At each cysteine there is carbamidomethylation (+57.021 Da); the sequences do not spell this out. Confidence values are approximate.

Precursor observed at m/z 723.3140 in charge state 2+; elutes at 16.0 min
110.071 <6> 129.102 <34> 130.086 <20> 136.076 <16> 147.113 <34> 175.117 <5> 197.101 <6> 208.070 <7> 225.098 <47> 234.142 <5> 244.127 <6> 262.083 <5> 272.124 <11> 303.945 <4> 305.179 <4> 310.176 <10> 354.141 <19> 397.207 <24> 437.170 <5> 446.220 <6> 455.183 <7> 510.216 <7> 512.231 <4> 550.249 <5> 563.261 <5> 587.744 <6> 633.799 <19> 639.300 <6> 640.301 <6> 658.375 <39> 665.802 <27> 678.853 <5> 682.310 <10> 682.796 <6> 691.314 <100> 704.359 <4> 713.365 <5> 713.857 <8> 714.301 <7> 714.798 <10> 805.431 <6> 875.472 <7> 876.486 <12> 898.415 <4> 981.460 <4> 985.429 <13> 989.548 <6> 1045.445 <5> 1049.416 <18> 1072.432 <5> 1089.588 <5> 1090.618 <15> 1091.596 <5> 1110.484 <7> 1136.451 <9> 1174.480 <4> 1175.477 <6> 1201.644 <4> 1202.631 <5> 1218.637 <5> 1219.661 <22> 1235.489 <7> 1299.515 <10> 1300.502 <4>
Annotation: 147.113 y1+, 310.176 y2+, 397.207 y3+, 512.231 y4+, 898.415 y7+, 1045.445 y8+, 587.744 y9++, 665.802 y11++, 272.124 b3+, 1049.416 b9+, 1136.451 b10+, 1299.515 b11+, 129.102 y1-H2O+, 130.086 y1-NH3+, 981.460 y8-CH4SO+, 633.799 y11-CH4SO++, 244.127 a3+, 691.314 parent-CH4SO++, 714.301 parent-H2O++, 714.798 parent-NH3++, 136.076 imm(Y)
Proposed sequence: DGVEM[Oxidation]TREDSYK
Posterior probability: 99%
Alternatives: none
Formula: C58H92N16O25S
Monoisotopic mass: 1444.6140 Da
Precursor error: -0.4 ppm
Intensity explained: 50%
Bonds covered: 8 of 11
Source protein: Myosin-binding protein C, fast-type (Mybpc2, Q5XKE0)
Stretches of unproven order: G2-V3, T6-E8

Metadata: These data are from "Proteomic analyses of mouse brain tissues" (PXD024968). Biological source: Mus musculus. The digesting enzyme was trypsin. How were the spectra acquired? On Q Exactive HF, using HCD.